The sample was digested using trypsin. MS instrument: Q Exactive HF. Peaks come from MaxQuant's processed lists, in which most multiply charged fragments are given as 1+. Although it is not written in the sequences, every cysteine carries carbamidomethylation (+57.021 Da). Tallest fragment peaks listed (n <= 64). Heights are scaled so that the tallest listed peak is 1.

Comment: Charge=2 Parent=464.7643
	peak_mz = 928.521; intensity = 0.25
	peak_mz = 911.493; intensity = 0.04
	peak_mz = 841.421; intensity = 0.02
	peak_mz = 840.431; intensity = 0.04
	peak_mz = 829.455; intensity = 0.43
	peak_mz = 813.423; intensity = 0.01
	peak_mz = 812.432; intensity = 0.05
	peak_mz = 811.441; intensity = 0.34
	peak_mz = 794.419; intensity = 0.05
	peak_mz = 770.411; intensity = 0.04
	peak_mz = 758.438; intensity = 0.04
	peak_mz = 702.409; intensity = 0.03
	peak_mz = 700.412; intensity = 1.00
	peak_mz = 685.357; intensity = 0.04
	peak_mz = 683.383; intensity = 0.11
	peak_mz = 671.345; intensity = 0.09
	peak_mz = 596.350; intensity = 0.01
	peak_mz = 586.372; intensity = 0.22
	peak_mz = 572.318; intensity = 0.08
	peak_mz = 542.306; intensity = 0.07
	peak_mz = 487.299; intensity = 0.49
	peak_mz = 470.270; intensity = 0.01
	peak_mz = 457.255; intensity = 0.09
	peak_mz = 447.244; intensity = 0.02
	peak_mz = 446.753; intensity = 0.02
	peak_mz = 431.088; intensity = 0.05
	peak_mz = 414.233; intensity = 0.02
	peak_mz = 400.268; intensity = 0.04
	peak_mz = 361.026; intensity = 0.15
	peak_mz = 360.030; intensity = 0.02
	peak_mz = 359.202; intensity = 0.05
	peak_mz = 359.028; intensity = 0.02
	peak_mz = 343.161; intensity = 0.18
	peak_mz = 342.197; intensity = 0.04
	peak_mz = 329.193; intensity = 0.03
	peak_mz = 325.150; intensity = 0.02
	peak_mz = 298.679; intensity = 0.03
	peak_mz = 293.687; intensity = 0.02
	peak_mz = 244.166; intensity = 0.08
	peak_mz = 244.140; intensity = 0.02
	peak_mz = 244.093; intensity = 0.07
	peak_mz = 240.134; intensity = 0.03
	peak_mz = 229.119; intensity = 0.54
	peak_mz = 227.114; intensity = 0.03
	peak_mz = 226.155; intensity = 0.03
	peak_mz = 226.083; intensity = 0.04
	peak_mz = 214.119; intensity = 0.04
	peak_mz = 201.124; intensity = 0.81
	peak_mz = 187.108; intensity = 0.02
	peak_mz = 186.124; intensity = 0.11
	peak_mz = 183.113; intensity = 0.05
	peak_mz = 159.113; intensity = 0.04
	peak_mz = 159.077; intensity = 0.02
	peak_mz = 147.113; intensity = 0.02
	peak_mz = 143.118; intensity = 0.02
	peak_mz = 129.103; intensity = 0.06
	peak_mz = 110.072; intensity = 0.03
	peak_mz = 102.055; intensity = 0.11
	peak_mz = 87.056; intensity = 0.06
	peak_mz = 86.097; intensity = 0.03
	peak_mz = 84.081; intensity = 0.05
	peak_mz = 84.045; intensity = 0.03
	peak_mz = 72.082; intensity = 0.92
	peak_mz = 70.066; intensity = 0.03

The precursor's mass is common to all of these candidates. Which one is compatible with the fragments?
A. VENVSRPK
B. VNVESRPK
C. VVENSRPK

Candidate A, VENVSRPK. Matched b and y ions per candidate: 11 for A, 7 for B and 6 for C.

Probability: 99%
Fragment annotation: P immonium 70.07, V immonium 72.08, E-H2O immonium 84.05, K-NH3 immonium 84.08, N immonium 87.06, E immonium 102.06, y1-H2O 129.10, y1 147.11, internal VS-CO 159.11, internal NV-CO 186.12, internal VS 187.11, a2 201.12, internal NV 214.12, internal EN-H2O 226.08, y2-H2O 226.16, b2 229.12, internal EN 244.09, internal SR 244.14, y2 244.17, y5++ 293.69, b3-H2O 325.15, y6-NH3++ 342.20, b3 343.16, y3 400.27, internal NVSR 457.26, y4-NH3 470.27, y4 487.30, y5 586.37, y6-NH3 683.38, b6 685.36, y6 700.41, y7-H2O 811.44, y7-NH3 812.43, y7 829.46, p 928.52